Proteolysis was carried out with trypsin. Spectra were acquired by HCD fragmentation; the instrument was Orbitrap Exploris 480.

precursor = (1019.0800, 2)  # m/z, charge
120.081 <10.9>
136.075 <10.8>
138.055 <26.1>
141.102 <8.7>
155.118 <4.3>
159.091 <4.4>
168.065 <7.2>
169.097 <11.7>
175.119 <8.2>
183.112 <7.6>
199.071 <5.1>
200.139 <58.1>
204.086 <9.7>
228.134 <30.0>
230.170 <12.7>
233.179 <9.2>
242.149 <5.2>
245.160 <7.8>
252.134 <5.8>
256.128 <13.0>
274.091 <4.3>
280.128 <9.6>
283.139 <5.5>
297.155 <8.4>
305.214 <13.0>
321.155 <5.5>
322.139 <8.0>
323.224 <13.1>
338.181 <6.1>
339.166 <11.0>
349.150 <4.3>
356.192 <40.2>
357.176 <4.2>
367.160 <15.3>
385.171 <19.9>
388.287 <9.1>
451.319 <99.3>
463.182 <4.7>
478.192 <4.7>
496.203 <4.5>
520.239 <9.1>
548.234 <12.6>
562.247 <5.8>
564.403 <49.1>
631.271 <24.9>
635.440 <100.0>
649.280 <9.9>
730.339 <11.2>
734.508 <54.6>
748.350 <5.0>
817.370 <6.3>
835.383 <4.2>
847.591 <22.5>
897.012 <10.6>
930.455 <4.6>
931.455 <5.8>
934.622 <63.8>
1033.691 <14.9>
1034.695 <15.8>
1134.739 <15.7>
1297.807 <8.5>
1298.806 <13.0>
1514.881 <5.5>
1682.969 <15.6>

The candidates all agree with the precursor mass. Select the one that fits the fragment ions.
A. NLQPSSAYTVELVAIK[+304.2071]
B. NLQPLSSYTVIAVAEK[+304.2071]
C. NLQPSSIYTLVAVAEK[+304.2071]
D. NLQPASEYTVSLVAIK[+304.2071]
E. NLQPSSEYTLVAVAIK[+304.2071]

It's D: NLQPASEYTVSLVAIK[+304.2071]. Matches among the b and y ions: 7 for A, 3 for B, 3 for C, 11 for D and 6 for E.

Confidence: 0.99
Assigned peaks: 635.440 y3, 451.319 y1, 934.622 y6, 200.139 a2, 734.508 y4, 564.403 y2, 356.192 b3, 228.134 b2, 847.591 y5, 385.171 int PASE, 1034.695 y7 isotope, 1134.739 y8, 1033.691 y7, 1298.806 y9 isotope, 305.214 cleaved tag, 256.128 int PAS, 548.234 int PASEY, 169.097 int PA, 339.166 b3-NH3, 136.075 imm(Y), 649.280 int PASEYT, 141.102 int PA-CO, 1297.807 y9, 297.155 int QPA, 338.181 b3-H2O, 242.149 int LQ